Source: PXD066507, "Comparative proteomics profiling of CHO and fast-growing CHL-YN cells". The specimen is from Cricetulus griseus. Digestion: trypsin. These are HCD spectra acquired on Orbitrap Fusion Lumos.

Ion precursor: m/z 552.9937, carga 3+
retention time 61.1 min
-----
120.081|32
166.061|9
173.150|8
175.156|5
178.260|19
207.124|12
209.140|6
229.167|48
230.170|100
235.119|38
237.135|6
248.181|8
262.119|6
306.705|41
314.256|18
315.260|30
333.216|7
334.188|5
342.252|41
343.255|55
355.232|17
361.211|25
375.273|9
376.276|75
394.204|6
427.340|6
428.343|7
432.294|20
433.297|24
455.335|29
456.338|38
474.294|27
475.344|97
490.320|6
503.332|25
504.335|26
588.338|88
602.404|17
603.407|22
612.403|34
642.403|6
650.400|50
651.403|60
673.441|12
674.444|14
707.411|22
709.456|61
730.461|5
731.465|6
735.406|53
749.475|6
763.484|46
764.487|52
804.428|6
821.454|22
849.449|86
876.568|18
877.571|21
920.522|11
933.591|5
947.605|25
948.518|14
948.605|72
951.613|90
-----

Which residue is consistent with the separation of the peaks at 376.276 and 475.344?
Gap of 99.068 observed, consistent with residue mass 99.068 for valine (V).

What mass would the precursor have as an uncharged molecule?
1655.959 Da, calculated as (m/z − 1.00728) × 3.

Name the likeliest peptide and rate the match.
- [TMT6plex]-MLNFNVPHVK[TMT6plex] | 0.99

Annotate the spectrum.
Imm-F 120.08
cleaved tag 230.17
y3^2+ 306.71
a1 333.22
int. VPH 334.19
y4^2+ 355.23
b1 361.21
y1 376.28
b2 474.29
y2 475.34
b3 588.34
y3 612.40
a4 707.41
y4 709.46
b4 735.41
a5 821.45
b5 849.45
a6 920.52
b6 948.52

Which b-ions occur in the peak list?
b1, b2, b3, b4, b5 and b6.

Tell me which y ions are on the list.
y1, y2, y3 and y4.